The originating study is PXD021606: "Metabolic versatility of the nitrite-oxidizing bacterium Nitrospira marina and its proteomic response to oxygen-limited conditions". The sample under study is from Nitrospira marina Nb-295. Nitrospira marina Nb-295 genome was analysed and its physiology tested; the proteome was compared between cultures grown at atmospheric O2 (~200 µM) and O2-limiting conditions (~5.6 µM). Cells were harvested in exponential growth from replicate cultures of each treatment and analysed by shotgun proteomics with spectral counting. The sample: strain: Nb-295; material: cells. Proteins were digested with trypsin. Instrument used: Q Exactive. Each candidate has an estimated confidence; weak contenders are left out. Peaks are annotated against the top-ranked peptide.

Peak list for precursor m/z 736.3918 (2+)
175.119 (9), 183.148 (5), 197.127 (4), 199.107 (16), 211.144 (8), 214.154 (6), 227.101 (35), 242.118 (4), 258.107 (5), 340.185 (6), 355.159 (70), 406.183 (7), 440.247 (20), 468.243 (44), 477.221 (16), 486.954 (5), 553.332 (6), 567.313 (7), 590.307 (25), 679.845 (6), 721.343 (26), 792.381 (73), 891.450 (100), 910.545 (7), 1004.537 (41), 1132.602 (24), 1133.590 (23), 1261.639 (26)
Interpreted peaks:
| m/z | ion |
|---|---|
| 175.119 | y1 +R |
| 1004.537 | y9 |
| 1132.602 | y10 +Q |
| 1261.639 | y11 +E |
| 679.845 | y12++ +P |
| 211.144 | b2 +IP |
| 340.185 | b3 +E |
| 468.243 | b4 +Q |
| 567.313 | b5 +V |
| 183.148 | a2 |
| 440.247 | a4 |
| 355.159 | internal PEQ |
ID: IPEQVVAMLAC(+71.04)AR
Confidence in the match: favoured